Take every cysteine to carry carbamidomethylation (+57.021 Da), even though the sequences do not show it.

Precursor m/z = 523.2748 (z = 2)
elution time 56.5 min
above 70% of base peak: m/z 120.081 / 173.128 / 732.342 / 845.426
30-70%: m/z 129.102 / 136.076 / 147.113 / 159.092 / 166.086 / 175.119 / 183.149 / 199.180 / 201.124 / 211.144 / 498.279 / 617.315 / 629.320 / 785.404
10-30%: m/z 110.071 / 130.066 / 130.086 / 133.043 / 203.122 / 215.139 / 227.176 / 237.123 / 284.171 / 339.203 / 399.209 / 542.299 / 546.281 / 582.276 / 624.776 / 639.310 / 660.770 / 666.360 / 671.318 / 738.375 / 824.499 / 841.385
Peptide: SLLDAWQGR, probability 99%
Modified residues: none; Elemental formula: C46H72N14O14; Theoretical neutral mass: 1044.5352 Da; Precursor error: -0.2 ppm; Matched intensity: 34%; Backbone bonds with an ion: 5 of 8; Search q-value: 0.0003; Protein match: Myeloid differentiation primary response protein MyD88 (Myd88, P22366); Organism: Mus musculus; Order not shown by the fragments: S1-L2, W6-G8
Fragment annotation: y1 at 175.119, y4 at 546.281, y5 at 617.315, y6 at 732.342, y7 at 845.426, b2 at 201.124, a2 at 173.128, Imm-W at 159.092

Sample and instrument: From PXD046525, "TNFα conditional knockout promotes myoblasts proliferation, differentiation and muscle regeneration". Source organism: Mus musculus. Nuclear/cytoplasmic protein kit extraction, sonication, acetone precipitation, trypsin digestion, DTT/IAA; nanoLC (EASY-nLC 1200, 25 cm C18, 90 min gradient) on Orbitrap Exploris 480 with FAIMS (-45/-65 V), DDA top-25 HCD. Experimental condition: material: primary myoblasts; genotype: floxed control (Tnf flox); time: 2 days differentiation; extract: cytoplasmic protein fraction. The proteins were cleaved with trypsin. The instrument was Orbitrap Exploris 480, and the fragmentation method was HCD.